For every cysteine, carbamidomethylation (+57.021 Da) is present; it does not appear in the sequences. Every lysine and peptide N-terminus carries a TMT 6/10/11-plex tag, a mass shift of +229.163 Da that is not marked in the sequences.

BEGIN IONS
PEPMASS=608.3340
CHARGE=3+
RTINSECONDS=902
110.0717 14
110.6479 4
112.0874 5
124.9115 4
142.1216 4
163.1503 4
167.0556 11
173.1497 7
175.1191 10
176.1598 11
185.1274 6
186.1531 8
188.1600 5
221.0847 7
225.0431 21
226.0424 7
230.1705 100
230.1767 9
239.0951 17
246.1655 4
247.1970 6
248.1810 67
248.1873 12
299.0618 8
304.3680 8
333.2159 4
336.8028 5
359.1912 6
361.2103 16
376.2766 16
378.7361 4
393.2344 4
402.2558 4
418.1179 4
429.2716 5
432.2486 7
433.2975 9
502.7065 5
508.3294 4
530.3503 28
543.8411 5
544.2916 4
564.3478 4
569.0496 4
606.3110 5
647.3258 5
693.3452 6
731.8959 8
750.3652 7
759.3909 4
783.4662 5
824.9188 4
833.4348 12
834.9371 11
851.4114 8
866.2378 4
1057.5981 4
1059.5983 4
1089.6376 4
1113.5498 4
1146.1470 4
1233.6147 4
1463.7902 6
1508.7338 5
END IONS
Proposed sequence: MASSSGTATNRPGK - 99%
Monoisotopic mass: 1821.9773 Da | Intensity explained: 37% | Bonds covered: 9 of 13 | Protein match: MAX gene-associated protein (MGA, Q8IWI9) | Protein's organism: Homo sapiens | Order not shown by the fragments: A8-R11
Labelled peaks:
m/z 230.1705: whole tag
m/z 530.3503: y3+
m/z 376.2766: y1+
m/z 361.2103: b1+
m/z 433.2975: y2+
m/z 851.4114: b7+
m/z 731.8959: y13++
m/z 432.2486: b2+
m/z 750.3652: b6+
m/z 693.3452: b5+
m/z 112.0874: immonium R-NH3
m/z 606.3110: b4+
m/z 647.3258: b11++
m/z 783.4662: y5-NH3+
m/z 333.2159: a1+

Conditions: In terms of species, the sample is from Homo sapiens. The peptides result from digestion with trypsin. Instrument used: Q Exactive HF. Fragmentation used: HCD.